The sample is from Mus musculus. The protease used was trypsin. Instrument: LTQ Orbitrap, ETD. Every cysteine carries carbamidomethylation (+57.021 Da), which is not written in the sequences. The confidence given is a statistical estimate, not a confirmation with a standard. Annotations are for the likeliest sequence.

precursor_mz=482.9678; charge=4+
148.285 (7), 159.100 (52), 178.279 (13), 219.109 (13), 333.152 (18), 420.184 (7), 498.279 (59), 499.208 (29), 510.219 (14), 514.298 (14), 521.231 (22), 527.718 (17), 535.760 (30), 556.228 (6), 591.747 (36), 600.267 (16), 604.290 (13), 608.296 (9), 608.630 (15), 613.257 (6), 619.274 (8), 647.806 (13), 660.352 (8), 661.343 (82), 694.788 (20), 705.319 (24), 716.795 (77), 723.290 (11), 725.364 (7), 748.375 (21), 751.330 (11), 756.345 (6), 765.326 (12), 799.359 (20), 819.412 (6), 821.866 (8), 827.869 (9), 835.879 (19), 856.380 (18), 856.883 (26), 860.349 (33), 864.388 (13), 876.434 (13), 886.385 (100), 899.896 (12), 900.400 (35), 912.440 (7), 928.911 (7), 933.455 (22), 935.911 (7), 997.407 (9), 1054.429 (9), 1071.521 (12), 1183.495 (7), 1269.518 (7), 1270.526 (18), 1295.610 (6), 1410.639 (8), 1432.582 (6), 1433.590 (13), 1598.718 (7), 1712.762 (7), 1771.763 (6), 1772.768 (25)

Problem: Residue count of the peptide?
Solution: The peptide has 20 residues.

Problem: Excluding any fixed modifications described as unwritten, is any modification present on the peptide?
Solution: No reportable modification.

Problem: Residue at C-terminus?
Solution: Arginine, symbol R.

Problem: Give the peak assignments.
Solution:
* 886.385 = c19(2+)
* 661.343 = z5
* 716.795 = c16(2+)
* 498.279 = z4
* 159.100 = z1
* 591.747 = c14(2+)
* 860.349 = c10
* 535.760 = z10(2+)
* 499.208 = c11(2+)
* 856.883 = z17(2+) 13C
* 705.319 = z13(2+)
* 521.231 = c7
* 933.455 = z9
* 748.375 = z6
* 799.359 = z15(2+)
* 856.380 = z17(2+)
* 333.152 = c5
* 527.718 = c12(2+)
* 600.267 = z18(3+)
* 514.298 = y4
* 647.806 = z12(2+)
* 876.434 = z8
* 604.290 = z11(2+)
* 219.109 = c3
* 899.896 = z18(2+)
* 1071.521 = z10+H
* 723.290 = c9
* 827.869 = z16(2+)
* 1054.429 = c12
* 997.407 = c11
* 821.866 = c18(2+)
* 1410.639 = z13+H
* 619.274 = z19(3+)
* 1598.718 = z15+H
* 1269.518 = c15
* 1712.762 = z17+H
* 420.184 = c6
* 819.412 = z7
* 1771.763 = c19
* 1295.610 = z12+H
* 556.228 = c13(2+)
* 1432.582 = c16

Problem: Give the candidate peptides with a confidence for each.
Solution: GGSGGSTDSHHGGASYIPER
Probability correct: 0.99

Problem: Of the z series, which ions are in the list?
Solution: z1, z4, z5, z6, z7, z8, z9, z10, z11, z12, z13, z15, z16, z17, z18 and z19.

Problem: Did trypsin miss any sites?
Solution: Zero missed sites.

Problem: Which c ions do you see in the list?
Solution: c3, c5, c6, c7, c9, c10, c11, c12, c13, c14, c15, c16, c18 and c19.